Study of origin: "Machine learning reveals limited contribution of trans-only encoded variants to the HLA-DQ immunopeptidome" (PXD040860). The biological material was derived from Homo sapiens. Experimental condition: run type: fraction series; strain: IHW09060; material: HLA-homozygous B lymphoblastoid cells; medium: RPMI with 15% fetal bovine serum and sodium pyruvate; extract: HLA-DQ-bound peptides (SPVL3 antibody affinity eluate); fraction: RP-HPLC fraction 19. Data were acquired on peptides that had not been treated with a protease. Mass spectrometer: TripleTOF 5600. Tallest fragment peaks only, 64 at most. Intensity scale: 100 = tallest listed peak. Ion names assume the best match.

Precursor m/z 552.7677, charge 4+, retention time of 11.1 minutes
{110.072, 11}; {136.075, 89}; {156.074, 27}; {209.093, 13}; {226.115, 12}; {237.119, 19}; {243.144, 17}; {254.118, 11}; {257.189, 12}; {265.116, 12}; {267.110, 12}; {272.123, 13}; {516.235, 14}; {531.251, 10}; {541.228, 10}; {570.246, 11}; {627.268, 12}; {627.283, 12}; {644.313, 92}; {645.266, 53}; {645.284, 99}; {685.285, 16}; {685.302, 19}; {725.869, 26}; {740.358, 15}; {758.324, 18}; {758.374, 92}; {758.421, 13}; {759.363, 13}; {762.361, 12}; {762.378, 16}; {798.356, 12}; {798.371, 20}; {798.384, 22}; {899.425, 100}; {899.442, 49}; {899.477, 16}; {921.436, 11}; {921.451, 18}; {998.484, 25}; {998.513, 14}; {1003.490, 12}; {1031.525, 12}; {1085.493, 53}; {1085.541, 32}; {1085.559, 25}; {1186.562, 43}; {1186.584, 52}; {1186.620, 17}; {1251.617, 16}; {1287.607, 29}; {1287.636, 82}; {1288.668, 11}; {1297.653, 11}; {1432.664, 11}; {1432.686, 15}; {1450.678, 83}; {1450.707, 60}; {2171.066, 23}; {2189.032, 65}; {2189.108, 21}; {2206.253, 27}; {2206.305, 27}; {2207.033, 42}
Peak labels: 899.43 y7; 645.28 b6; 644.31 y11^2; 758.37 b7; 136.08 imm(Y); 1450.68 y12; 1186.56 y10; 1085.54 y9; 1287.61 y11; 156.07 y1; 998.48 y8; 798.37 y6; 237.12 internal YT-28; 243.14 b2; 685.29 y5; 762.38 b14^2; 740.36 b7-18; 516.24 b5; 265.12 internal YT; 627.27 b6-18; 226.12 b2-17; 267.11 y2-18; 570.25 y4; 921.44 b8; 1432.66 y12-18; 110.07 imm(H)
Leading candidate: NKDTGEIYTTSVTLDREEH
Confidence in the match: very high
Mods: none | Elemental formula: C92H146N26O37 | Calculated mass: 2207.0342 Da | Precursor error: +3.4 ppm | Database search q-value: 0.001 | Measured neutral mass: 2207.042 Da | Order taken from the database: N1-K2, D3-G5, R16-E18